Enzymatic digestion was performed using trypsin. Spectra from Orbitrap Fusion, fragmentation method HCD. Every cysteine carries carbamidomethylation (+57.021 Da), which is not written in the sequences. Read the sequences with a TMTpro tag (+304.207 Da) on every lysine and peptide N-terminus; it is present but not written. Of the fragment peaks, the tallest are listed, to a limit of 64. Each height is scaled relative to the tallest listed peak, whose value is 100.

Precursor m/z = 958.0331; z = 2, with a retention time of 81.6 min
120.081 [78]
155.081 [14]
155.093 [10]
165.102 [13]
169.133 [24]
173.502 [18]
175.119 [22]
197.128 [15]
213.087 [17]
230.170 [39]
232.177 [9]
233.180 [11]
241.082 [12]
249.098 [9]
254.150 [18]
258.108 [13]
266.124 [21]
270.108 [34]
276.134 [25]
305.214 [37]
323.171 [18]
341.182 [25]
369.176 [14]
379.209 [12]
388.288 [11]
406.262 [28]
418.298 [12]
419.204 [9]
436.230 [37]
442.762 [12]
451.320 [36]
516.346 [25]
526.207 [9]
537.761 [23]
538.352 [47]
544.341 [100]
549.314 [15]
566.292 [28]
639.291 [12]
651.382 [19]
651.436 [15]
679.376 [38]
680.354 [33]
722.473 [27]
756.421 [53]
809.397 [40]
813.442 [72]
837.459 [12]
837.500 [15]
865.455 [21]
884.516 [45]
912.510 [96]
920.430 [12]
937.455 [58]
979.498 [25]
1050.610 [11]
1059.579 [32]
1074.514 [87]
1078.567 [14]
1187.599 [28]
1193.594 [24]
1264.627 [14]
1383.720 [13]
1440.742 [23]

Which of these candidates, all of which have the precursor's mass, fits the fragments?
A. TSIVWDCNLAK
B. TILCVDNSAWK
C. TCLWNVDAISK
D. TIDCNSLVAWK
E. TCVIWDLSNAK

TCLWNVDAISK (C). Matched b and y ion counts: 2 for A, 2 for B, 14 for C, 2 for D and 3 for E.

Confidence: very strong
Fragment matches: 305.214: whole tag, 406.262: b1, 451.320: y1, 538.352: y2, 566.292: b2, 651.382: a3, 651.436: y3, 679.376: b3, 722.473: y4, 837.459: a4, 837.500: y5, 865.455: b4, 979.498: b5, 1050.610: y7, 1078.567: b6, 1193.594: b7, 1264.627: b8